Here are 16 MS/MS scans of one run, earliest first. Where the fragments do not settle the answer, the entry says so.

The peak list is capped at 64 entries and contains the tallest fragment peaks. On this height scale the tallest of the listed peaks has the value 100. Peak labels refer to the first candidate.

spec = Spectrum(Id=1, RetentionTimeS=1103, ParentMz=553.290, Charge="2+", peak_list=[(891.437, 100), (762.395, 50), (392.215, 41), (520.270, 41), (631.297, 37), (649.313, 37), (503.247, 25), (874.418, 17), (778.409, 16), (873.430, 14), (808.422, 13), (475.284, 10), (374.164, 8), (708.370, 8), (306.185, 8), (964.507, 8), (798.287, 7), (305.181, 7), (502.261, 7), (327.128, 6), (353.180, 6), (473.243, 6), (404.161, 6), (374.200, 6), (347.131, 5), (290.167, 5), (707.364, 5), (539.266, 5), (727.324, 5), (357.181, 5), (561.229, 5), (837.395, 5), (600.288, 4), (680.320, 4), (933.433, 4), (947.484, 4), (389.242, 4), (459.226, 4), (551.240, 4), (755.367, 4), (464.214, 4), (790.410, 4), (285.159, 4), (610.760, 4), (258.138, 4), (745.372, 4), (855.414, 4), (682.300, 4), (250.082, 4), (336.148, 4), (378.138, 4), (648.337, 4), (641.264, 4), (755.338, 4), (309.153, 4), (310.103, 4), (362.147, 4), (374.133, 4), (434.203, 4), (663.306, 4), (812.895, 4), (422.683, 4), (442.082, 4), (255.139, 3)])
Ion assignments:
ion	m/z
y(3)+ +SAK	305.181
y(4)+ +S	392.215
y(5)+ +Q	520.270
y(6)+ +E	649.313
y(7)+ +I	762.395
y(8)+ +E	891.437
y(4)-H2O+	374.200
y(5)-H2O+	502.261
y(5)-NH3+	503.247
y(6)-H2O+	631.297
y(7)-NH3+	745.372
y(8)-H2O+	873.430
y(8)-NH3+	874.418
int(QSSA)	374.164
Proposed peptide: TLEIEQSSAK, probability 98%
Mods: none; Chemical formula: C46H80N12O19; Matched intensity: 61%; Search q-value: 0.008; Precursor neutral mass: 1104.565 Da; Order not fixed by the main ion series: T1-L2, S8-K10

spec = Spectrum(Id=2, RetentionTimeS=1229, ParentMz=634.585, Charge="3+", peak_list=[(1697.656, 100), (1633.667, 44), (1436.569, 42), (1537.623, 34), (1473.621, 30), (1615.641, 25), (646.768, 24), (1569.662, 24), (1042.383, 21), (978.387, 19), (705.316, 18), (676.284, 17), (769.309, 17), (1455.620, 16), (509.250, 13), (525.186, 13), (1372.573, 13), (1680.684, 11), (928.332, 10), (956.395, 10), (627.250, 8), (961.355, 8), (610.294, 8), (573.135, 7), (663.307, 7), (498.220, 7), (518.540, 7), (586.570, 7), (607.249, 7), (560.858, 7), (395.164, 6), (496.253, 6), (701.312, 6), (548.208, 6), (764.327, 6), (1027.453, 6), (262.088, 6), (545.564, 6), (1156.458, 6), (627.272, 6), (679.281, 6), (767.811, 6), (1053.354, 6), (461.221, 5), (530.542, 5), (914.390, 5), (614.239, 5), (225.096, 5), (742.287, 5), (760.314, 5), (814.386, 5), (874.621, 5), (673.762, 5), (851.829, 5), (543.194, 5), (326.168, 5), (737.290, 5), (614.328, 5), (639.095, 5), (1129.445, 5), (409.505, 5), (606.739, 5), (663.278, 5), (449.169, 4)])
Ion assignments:
ion	m/z
y(5)+	627.250
y(6)+ +D	742.287
y(8)+ +AD	928.332
y(9)+ +N	1042.383
y(11)++ +HI	646.768
y(13)+ +GS	1436.569
y(14)+ +T	1537.623
y(14)++	769.309
y(15)+ +C(cam)	1697.656
y(9)-CH4SO+	978.387
y(13)-CH4SO+	1372.573
y(14)-CH4SO+	1473.621
y(14)-H2O++	760.314
y(15)-CH4SO+	1633.667
b(9)-H2O+	956.395
b(10)-H2O+	1027.453
Proposed peptide: GFC(cam)TGSHINADDGM(ox)EM(ox)K, probability 99%
Mods: carbamidomethylation on C3, oxidation on M14 and oxidation on M16; Chemical formula: C75H116N22O30S3; Matched intensity: 51%; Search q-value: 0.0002; Precursor neutral mass: 1900.733 Da; Order not fixed by the main ion series: G1-F2, G5-S6, H7-I8, A10-D11, G13-K17

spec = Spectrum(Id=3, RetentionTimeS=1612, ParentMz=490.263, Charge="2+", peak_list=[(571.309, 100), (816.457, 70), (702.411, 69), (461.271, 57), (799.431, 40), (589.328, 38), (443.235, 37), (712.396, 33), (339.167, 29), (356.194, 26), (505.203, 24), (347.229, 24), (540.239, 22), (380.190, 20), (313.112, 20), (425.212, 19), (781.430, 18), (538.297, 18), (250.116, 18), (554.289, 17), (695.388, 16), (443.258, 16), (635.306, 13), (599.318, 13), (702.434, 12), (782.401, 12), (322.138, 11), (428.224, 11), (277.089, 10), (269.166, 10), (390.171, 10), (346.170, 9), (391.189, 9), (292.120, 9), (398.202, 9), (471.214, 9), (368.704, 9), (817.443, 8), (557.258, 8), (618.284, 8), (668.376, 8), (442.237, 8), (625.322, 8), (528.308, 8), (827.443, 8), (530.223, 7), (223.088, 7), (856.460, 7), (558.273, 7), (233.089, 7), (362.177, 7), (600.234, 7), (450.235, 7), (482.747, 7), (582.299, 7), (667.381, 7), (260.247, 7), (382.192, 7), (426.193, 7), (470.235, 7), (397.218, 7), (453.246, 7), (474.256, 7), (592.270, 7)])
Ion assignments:
ion	m/z
y(3)+ +SLK	347.229
y(4)+ +N	461.271
y(5)+ +Q	589.328
y(6)+ +L	702.411
y(7)+ +N	816.457
y(4)-H2O+	443.258
y(7)-NH3+	799.431
a(2)+	250.116
int(NLQ)	356.194
int(NLQN)	470.235
Proposed peptide: YNLQNSLK, probability 90%
Mods: none; Chemical formula: C43H70N12O14; Matched intensity: 34%; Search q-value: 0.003; Precursor neutral mass: 978.511 Da; Order not fixed by the main ion series: S6-K8

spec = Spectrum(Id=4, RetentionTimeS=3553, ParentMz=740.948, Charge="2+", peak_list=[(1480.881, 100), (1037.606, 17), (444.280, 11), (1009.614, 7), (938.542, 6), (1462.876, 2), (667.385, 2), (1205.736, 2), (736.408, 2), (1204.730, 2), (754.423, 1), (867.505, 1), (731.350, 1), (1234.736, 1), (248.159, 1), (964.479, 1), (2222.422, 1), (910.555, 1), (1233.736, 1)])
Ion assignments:
ion	m/z
y(2)+ +TK	248.159
y(4)+ +PV	444.280
b(9)+	938.542
b(10)+ +V	1037.606
b(12)+ +PV	1233.736
a(10)+	1009.614
a(12)+	1205.736
precursor+	1480.881
b(12)+ isotope	1234.736
Proposed peptide: RGQSLVSLPVPVTK, probability 60%
Precursor neutral mass: 1479.881 Da

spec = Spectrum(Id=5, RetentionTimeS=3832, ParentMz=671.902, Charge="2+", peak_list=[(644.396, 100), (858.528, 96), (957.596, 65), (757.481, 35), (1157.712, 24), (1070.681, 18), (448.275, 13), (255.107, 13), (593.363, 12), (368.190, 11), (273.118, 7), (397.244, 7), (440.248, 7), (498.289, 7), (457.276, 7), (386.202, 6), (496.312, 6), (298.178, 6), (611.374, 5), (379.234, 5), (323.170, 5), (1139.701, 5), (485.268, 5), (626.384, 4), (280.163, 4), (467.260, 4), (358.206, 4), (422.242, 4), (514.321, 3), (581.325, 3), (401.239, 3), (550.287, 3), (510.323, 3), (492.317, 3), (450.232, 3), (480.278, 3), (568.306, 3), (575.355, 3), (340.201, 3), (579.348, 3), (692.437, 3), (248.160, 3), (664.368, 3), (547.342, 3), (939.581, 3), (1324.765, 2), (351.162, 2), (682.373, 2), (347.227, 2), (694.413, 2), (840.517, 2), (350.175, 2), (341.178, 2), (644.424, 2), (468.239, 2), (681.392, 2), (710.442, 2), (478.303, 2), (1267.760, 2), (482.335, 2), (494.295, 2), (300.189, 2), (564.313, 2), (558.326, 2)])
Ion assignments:
ion	m/z
y(2)+ +TK	248.160
y(3)+ +V	347.227
y(4)+ +T	448.275
y(5)+ +V	547.342
y(6)+ +P	644.396
y(7)+ +L	757.481
y(8)+ +T	858.528
y(9)+ +V	957.596
y(10)+ +L	1070.681
y(11)+ +S	1157.712
b(3)+ +GQS	273.118
b(4)+ +L	386.202
b(5)+ +V	485.268
y(6)-H2O+	626.384
y(8)-H2O+	840.517
y(9)-H2O+	939.581
y(11)-H2O+	1139.701
y(12)-H2O+	1267.760
b(3)-H2O+	255.107
b(4)-H2O+	368.190
b(5)-H2O+	467.260
b(5)-NH3+	468.239
b(6)-H2O+	568.306
b(7)-H2O+	681.392
b(7)-NH3+	682.373
a(4)+	358.206
a(5)+	457.276
int(PVT-H2O)	280.163
int(PVT)	298.178
int(SLV)	300.189
int(PVTV)	397.244
int(SLVT)	401.239
int(PVTVT)	498.289
Proposed peptide: GQSLVTLPVTVTK, probability 99%
Mods: none; Chemical formula: C60H107N15O19; Matched intensity: 81%; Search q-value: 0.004; Precursor neutral mass: 1341.789 Da; Order not fixed by the main ion series: G1-Q2, T12-K13

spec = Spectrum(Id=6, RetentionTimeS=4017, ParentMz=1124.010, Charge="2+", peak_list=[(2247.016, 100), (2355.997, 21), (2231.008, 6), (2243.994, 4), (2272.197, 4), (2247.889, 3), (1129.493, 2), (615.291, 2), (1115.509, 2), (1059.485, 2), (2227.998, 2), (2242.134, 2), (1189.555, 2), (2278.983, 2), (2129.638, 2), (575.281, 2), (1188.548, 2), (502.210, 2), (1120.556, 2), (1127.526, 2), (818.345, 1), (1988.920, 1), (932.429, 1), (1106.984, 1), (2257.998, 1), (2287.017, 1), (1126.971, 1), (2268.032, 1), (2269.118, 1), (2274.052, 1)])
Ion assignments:
ion	m/z
y(5)+	575.281
y(8)+ +LDE	932.429
y(10)+ +QQ	1188.548
b(4)+	502.210
b(5)+ +I	615.291
b(9)+	1059.485
precursor-NH3++	1115.509
precursor+	2247.016
y(10)+ isotope	1189.555
Proposed peptide: MQQNISDLEQQLDEEEAAR, probability 90%
Mods: none; Chemical formula: C90H147N27O38S; Matched intensity: 65%; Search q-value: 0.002; Precursor neutral mass: 2246.005 Da; Order not fixed by the main ion series: M1-N4, S6-E9, L12-E14, E15-R19

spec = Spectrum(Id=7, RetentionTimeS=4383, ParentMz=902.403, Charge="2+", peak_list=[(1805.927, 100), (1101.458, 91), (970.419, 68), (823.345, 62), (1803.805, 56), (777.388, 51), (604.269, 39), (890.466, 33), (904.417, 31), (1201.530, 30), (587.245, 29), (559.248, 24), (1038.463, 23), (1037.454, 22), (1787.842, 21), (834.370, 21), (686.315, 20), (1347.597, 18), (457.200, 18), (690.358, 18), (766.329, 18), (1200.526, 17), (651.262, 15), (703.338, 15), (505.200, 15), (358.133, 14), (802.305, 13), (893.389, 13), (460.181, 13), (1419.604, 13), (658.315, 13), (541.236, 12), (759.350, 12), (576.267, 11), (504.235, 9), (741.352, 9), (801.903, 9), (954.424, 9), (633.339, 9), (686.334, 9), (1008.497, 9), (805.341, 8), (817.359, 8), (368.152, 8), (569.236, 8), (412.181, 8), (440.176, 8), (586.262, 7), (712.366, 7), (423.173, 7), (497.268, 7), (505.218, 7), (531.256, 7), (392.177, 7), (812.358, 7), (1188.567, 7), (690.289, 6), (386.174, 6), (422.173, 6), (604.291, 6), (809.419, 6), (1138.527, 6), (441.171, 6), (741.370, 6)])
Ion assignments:
ion	m/z
y(6)+	766.329
y(7)+ +G	823.345
y(8)+ +F	970.419
y(9)+ +M	1101.458
y(10)+ +V	1200.526
y(11)+ +F	1347.597
b(4)+	386.174
b(5)+ +A	457.200
b(6)+ +F	604.269
b(7)+ +V	703.338
b(8)+ +M	834.370
b(10)+ +FG	1038.463
y(7)-CH4SO+	759.350
y(7)-H2O+	805.341
y(9)-CH4SO+	1037.454
b(4)-H2O+	368.152
b(5)-NH3+	440.176
b(6)-H2O+	586.262
b(6)-NH3+	587.245
b(7)-NH3+	686.315
b(8)-NH3+	817.359
precursor-H2O++	893.389
int(DGNA)	358.133
Proposed peptide: VDGNAFVMFGVM(ox)EDEK, probability 90%
Mods: oxidation on M12; Chemical formula: C78H118N18O27S2; Matched intensity: 46%; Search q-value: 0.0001; Precursor neutral mass: 1802.791 Da; Order not fixed by the main ion series: V1-N4, V11-K16

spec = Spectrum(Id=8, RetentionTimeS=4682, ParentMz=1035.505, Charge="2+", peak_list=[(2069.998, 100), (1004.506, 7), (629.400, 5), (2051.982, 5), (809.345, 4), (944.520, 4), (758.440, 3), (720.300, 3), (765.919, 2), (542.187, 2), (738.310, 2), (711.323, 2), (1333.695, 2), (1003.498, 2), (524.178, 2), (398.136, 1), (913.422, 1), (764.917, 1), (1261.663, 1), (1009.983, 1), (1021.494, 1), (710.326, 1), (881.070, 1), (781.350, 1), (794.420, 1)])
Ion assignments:
ion	m/z
y(6)+	629.400
y(7)+ +E	758.440
y(8)+ +W	944.520
y(11)+ +AM(ox)V	1261.663
y(14)++ +PVA	764.917
b(3)+ +YM(ox)S	398.136
b(5)+ +SG	542.187
b(7)+ +PV	738.310
b(8)+ +A	809.345
b(5)-H2O+	524.178
b(7)-H2O+	720.300
a(8)+	781.350
precursor-CH4SO++	1003.498
precursor+	2069.998
Proposed peptide: YM(ox)SSGPVAAM(ox)VWEGLNVVK, probability 90%
Mods: oxidation on M2 and oxidation on M10; Chemical formula: C92H144N22O28S2; Matched intensity: 85%; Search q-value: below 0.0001; Precursor neutral mass: 2068.995 Da; Order not fixed by the main ion series: Y1-S3, S4-G5, P6-V7, A9-V11, G14-K19

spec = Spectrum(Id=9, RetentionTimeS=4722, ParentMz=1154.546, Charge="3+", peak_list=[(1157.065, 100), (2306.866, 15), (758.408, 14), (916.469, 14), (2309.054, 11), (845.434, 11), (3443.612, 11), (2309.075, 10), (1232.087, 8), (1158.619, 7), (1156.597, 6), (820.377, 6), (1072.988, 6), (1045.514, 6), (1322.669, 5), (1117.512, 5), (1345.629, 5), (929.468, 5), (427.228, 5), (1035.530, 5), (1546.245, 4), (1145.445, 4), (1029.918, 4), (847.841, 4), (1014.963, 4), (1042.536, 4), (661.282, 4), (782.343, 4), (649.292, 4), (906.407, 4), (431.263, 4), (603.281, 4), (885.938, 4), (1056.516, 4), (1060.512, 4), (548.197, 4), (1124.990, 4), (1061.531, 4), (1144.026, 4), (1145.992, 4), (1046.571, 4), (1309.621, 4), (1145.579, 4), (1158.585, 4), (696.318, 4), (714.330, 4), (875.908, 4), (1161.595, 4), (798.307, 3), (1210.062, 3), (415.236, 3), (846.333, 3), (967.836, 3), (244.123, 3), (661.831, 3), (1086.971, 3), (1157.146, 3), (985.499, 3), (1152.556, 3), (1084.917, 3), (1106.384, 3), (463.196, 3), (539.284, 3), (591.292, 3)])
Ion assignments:
ion	m/z
y(4)+	431.263
y(7)+ +PET	758.408
y(8)+ +S	845.434
y(9)+ +A	916.469
y(10)+ +E	1045.514
y(11)+ +I	1158.585
Proposed peptide: STALGQSQDLSM(ox)GSNSLGNYLYIEASPETVGQK, probability 60%
Precursor neutral mass: 3460.616 Da

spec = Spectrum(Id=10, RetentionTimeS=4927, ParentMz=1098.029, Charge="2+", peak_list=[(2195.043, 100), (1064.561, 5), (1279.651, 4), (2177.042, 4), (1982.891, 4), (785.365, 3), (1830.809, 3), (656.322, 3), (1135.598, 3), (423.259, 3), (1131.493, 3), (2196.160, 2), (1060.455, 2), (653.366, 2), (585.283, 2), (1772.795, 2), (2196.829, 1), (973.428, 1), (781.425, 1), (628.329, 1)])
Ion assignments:
ion	m/z
y(3)+ +LYK	423.259
y(5)+ +VM	653.366
y(6)+ +Q	781.425
y(8)+ +PW	1064.561
y(9)+ +A	1135.598
y(11)+ +GS	1279.651
y(18)+	1982.891
b(6)+	585.283
b(7)+ +A	656.322
b(8)+ +E	785.365
b(10)+ +MG	973.428
b(11)+ +S	1060.455
b(12)+ +A	1131.493
b(17)+	1772.795
a(7)+	628.329
precursor+	2195.043
Proposed peptide: IVGGEEAEMGSAPWQVMLYK, probability 99%
Mods: none; Chemical formula: C98H151N23O30S2; Matched intensity: 92%; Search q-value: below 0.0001; Precursor neutral mass: 2194.043 Da; Order not fixed by the main ion series: I1-V2, G3-E6, P13-W14, V16-M17, L18-K20

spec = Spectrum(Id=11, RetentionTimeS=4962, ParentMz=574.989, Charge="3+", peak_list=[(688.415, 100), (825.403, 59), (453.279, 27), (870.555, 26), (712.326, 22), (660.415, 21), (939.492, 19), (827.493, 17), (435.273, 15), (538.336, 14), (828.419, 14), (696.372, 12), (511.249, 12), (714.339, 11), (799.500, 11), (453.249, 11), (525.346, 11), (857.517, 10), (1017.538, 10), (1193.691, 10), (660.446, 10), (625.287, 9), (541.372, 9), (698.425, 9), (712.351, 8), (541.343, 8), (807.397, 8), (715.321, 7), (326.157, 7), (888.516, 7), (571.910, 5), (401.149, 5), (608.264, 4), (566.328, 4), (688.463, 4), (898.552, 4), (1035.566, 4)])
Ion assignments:
ion	m/z
y(5)+	625.287
y(6)+ +S	712.326
y(7)+ +I	825.403
y(9)+ +PI	1035.566
b(5)+	541.343
b(6)+ +F	688.415
b(8)+ +PI	898.552
y(5)-NH3+	608.264
y(7)-H2O+	807.397
y(9)-H2O+	1017.538
b(4)-NH3+	453.279
a(6)+	660.415
a(8)+	870.555
Proposed peptide: RLSLAFPIISFSSER, probability 90%
Mods: none; Chemical formula: C79H127N21O22; Matched intensity: 55%; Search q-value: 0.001; Precursor neutral mass: 1721.945 Da; Order not fixed by the main ion series: R1-A5, P7-I8, F11-R15

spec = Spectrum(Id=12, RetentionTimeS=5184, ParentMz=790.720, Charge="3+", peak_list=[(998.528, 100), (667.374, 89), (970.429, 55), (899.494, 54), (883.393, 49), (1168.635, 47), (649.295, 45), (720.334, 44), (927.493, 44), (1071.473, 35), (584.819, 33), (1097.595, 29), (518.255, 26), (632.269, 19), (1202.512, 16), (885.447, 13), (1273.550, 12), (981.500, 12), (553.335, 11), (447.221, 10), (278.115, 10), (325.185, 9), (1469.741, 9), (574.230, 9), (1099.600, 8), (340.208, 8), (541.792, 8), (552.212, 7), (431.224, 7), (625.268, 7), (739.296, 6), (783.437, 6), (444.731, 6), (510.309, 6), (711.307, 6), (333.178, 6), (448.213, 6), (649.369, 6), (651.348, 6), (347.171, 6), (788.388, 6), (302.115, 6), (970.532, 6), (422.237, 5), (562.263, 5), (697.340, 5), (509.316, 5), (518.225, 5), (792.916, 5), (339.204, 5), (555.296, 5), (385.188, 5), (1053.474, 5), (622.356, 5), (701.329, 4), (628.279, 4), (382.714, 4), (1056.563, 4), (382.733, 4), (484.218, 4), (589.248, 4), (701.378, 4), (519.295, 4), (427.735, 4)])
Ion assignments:
ion	m/z
y(3)+ +ADK	333.178
y(4)+ +N	447.221
y(5)+ +A	518.255
y(6)+ +M	649.295
y(7)+ +A	720.334
y(8)+ +Y	883.393
y(9)+ +S	970.429
y(10)+ +T	1071.473
y(11)+ +M	1202.512
y(12)+ +A	1273.550
b(3)+ +LPQ	339.204
b(5)+ +LT	553.335
b(6)+ +N	667.374
b(8)+ +PY	927.493
b(9)+ +A	998.528
b(10)+ +V	1097.595
b(11)+ +A	1168.635
y(6)-NH3+	632.269
y(10)-H2O+	1053.474
y(12)-H2O++	628.279
b(6)-H2O+	649.369
b(9)-NH3+	981.500
b(14)-H2O+	1469.741
a(8)+	899.494
a(9)+	970.532
int(PYAV)	431.224
int(PQLTNP)	651.348
Proposed peptide: LPQLTNPYAVAMTSYAMANADK, probability 99%
Mods: none; Chemical formula: C104H164N26O33S2; Matched intensity: 75%; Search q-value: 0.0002; Precursor neutral mass: 2369.138 Da; Order not fixed by the main ion series: L1-Q3, L4-T5, P7-Y8, A20-K22

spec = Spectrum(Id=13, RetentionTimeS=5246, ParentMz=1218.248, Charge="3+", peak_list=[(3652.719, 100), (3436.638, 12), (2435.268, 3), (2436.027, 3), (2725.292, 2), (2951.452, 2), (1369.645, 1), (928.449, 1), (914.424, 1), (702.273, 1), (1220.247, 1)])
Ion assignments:
ion	m/z
y(23)+	2725.292
y(25)+ +IL	2951.452
y(29)+	3436.638
b(6)+	702.273
b(8)+ +IL	928.449
precursor+	3652.719
Proposed peptide: TDPC(cam)EVILGITLEETEC(cam)HVVNPKPLDQC(cam)ETR, probability 40%; TDPC(cam)EVVLGITLEETEC(cam)HIVNPKPLDQC(cam)ETR, probability 20%
The fragments do not clearly separate these candidates.
Precursor neutral mass: 3651.722 Da

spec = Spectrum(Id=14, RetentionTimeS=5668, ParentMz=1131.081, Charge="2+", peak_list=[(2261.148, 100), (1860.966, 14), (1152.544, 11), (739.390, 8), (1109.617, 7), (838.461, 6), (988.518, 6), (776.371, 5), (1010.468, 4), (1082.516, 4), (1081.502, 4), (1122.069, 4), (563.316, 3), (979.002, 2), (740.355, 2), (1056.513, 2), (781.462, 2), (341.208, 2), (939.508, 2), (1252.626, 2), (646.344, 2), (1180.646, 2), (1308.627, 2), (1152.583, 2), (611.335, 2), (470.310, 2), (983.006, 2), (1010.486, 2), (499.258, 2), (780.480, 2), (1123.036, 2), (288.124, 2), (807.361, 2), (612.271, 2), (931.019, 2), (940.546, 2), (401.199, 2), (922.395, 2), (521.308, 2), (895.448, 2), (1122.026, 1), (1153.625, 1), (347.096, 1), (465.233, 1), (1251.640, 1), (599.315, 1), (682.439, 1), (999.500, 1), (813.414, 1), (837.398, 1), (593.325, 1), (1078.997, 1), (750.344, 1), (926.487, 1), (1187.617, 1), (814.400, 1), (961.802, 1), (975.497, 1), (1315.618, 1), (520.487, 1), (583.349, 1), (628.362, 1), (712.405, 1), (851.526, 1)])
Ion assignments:
ion	m/z
y(7)+	776.371
y(9)+ +SF	1010.468
y(10)+ +A	1081.502
y(11)+ +A	1152.544
y(18)+	1860.966
b(3)+ +TGE	288.124
b(4)+ +L	401.199
b(6)+ +PL	611.335
b(7)+ +Q	739.390
b(8)+ +V	838.461
b(9)+ +T	939.508
b(11)+ +AV	1109.617
b(12)+ +A	1180.646
y(19)-NH3++	979.002
b(6)-H2O+	593.325
precursor-H2O++	1122.069
precursor+	2261.148
Proposed peptide: TGELPLQVTAVAASFMGQDAVR, probability 90%
Mods: none; Chemical formula: C98H161N27O32S; Matched intensity: 69%; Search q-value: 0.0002; Precursor neutral mass: 2260.147 Da; Order not fixed by the main ion series: T1-E3, P5-L6, A10-V11, S14-F15, M16-R22

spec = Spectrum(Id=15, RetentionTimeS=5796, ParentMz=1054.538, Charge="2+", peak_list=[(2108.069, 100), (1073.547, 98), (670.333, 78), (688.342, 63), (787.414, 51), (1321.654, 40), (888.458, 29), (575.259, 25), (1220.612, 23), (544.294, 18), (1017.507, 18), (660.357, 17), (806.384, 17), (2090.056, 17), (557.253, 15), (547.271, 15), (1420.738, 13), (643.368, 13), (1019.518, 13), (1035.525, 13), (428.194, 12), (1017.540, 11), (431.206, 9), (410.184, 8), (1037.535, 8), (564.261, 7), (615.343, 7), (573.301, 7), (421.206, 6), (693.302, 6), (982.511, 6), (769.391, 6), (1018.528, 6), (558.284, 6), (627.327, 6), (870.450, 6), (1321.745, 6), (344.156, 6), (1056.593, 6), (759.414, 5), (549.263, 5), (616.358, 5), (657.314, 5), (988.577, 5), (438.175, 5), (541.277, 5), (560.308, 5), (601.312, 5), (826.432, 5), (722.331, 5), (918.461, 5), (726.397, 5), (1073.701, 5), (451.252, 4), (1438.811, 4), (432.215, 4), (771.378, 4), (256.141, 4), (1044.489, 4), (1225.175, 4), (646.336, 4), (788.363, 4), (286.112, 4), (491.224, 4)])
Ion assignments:
ion	m/z
y(6)+	564.261
y(7)+ +E	693.302
y(8)+ +I	806.384
y(11)+ +PAV	1073.547
y(12)+ +F	1220.612
y(13)+ +T	1321.654
y(14)+ +V	1420.738
y(18)++	982.511
b(4)+	428.194
b(5)+ +F	575.259
b(6)+ +L	688.342
b(7)+ +V	787.414
b(8)+ +T	888.458
b(9)+ +F	1035.525
b(4)-H2O+	410.184
b(5)-H2O+	557.253
b(6)-H2O+	670.333
b(7)-H2O+	769.391
b(8)-H2O+	870.450
b(9)-H2O+	1017.507
a(7)+	759.414
precursor+	2108.069
int(PWF)	431.206
int(PWFL)	544.294
Proposed peptide: SGPWFLVTFPAVIESGSDAK, probability 99%
Mods: none; Chemical formula: C99H146N22O29; Matched intensity: 72%; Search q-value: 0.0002; Precursor neutral mass: 2107.061 Da; Order not fixed by the main ion series: S1-G2, P3-W4, P10-V12, S15-K20

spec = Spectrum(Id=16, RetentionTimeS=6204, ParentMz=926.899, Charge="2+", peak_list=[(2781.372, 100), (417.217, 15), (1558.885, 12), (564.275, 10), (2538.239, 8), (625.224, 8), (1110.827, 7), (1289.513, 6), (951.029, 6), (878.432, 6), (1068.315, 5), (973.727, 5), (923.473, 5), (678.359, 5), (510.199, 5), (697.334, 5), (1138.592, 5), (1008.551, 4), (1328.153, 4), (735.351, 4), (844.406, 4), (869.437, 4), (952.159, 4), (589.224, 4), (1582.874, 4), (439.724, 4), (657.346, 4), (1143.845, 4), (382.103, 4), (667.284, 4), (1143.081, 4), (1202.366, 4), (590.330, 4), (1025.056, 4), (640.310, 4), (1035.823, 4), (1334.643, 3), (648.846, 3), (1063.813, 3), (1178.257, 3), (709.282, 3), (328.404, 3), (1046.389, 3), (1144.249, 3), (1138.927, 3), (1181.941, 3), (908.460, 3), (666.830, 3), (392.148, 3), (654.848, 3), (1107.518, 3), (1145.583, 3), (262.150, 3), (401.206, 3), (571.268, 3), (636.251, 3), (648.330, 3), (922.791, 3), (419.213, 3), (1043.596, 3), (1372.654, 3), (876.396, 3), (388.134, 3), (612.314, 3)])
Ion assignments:
ion	m/z
y(4)+	417.217
y(5)+ +F	564.275
b(11)+	1289.513
Proposed peptide: DTDC(cam)TFTGFMLFPMIG, probability 60%
Precursor neutral mass: 1851.783 Da

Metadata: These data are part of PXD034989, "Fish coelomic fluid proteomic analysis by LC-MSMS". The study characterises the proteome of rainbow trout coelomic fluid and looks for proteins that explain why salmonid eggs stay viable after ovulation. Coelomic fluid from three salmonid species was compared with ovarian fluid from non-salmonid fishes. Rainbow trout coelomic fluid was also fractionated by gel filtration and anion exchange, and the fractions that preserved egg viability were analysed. The proteins were cleaved with trypsin. Mass spectrometer used: timsTOF Pro.